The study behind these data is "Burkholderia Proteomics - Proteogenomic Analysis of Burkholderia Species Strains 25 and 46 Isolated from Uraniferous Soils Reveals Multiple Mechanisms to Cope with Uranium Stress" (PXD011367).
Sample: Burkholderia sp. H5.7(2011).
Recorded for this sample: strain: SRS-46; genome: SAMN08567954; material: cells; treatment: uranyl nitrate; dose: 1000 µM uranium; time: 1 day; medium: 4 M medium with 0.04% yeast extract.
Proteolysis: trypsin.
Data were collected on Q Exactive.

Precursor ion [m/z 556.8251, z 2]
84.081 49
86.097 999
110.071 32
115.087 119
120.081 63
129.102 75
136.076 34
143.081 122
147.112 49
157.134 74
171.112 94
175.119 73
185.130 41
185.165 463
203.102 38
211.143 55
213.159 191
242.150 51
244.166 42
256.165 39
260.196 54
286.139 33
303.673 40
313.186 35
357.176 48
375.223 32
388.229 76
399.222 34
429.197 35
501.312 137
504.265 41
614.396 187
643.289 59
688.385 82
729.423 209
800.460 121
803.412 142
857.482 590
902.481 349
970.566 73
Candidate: AALGADLLNVR
Match probability: 99%
Close rivals: none
Formula: C48H85N15O15
Calculated mass: 1111.6350 Da
Precursor error: +0.6 ppm
Intensity explained: 61%
Bond coverage: 8 of 10
Neutral mass: 1111.636 Da
Order not fixed by the main ion series: N9-V10
Identified fragments:
84.081 49 ?
86.097 999 imm. L/I
110.071 32 ?
115.087 119 a2
120.081 63 ?
129.102 75 ?
136.076 34 ?
143.081 122 b2
147.112 49 ?
157.134 74 int(AL-CO)
171.112 94 int(LG)
175.119 73 y1
185.130 41 int(AL)
185.165 463 ?
203.102 38 ?
211.143 55 ?
213.159 191 ?
242.150 51 int(ALG)
244.166 42 ?
256.165 39 b3
260.196 54 ?
286.139 33 ?
303.673 40 ?
313.186 35 b4
357.176 48 int(LGAD)
375.223 32 ?
388.229 76 y3
399.222 34 ?
429.197 35 ?
501.312 137 y4
504.265 41 ?
614.396 187 y5
643.289 59 ?
688.385 82 ?
729.423 209 y6
800.460 121 y7
803.412 142 ?
857.482 590 y8
902.481 349 ?
970.566 73 y9